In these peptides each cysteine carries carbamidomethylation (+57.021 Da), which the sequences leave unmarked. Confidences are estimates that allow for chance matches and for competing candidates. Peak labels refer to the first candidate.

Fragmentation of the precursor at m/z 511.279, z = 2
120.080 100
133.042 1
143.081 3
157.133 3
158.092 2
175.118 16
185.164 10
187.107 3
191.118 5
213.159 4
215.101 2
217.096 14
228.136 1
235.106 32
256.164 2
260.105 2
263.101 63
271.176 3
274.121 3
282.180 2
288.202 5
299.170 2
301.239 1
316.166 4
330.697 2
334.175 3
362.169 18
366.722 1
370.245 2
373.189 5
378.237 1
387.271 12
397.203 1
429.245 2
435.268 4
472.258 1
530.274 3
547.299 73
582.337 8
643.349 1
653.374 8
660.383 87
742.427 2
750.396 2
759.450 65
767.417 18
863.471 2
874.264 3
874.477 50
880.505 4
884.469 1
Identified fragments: 175.118: y1 +R | 288.202: y2 +I | 387.271: y3 +V | 547.299: y4 +C | 660.383: y5 +L | 330.697: y5(2+) | 759.450: y6 +V | 874.477: y7 +D | 263.101: b2 +FD | 362.169: b3 +V | 158.092: y1-17 | 271.176: y2-17 | 370.245: y3-17 | 530.274: y4-17 | 742.427: y6-17 | 235.106: a2 | 334.175: a3 | 185.164: VL-28 internal | 187.107: DV-28 internal | 213.159: VL internal | 215.101: DV internal | 260.105: CV internal | 274.121: LC internal | 373.189: VLC internal | 472.258: VLCV internal | 120.080: imm(F) | 133.042: imm(C(cam))
Peptide: FDVLCVIR (confidence 99%)
Share of listed intensity explained: 86% | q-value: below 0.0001 | Protein: DNA replication licensing factor MCM2 (mcm-2, Q9XXI9) | Observed mass: 1020.543 Da

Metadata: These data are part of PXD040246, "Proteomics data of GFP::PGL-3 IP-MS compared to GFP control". Sample origin: Caenorhabditis elegans. Recorded for this sample: material: embryos; treatment: heat stress (26 °C); extract: GFP-Trap immunoprecipitation. Enzyme used for proteolysis: trypsin. The spectra come from Orbitrap Exploris 480, and fragmentation was by HCD.